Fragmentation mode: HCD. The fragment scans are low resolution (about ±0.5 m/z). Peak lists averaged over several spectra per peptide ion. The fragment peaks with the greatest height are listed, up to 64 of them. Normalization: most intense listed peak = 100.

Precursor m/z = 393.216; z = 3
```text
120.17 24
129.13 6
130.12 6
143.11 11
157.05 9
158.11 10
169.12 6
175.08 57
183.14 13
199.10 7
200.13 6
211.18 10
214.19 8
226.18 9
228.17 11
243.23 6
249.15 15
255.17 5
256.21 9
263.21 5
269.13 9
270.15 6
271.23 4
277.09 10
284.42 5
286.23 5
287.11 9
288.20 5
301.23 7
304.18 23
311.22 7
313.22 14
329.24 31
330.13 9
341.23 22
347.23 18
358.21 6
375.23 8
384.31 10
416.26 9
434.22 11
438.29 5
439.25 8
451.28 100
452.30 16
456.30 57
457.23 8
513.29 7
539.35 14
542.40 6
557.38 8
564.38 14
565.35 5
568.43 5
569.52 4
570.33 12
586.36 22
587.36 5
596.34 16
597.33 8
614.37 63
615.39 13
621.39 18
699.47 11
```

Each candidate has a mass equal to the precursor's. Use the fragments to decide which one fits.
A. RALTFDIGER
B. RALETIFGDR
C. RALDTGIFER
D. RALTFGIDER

Answer: C, RALDTGIFER. b and y ions with a match: 4 for A, 7 for B, 12 for C and 4 for D.

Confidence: high
Peak identities:
120.17  F immonium
129.13  a_1
158.11  y_1-NH3
175.08  y_1
211.18  b_2-NH3
226.18  y_3^2
228.17  b_2
286.23  y_2-H2O
304.18  y_2
311.22  y_5^2
313.22  a_3
341.23  b_3
434.22  y_3-NH3
439.25  b_4-NH3
451.28  y_3
452.30  y_3+i
456.30  b_4
457.23  b_4+i
539.35  b_5-H2O
557.38  b_5
564.38  y_4
565.35  y_4+i
596.34  b_6-H2O
597.33  b_6-H2O+i
614.37  b_6
615.39  b_6+i
621.39  y_5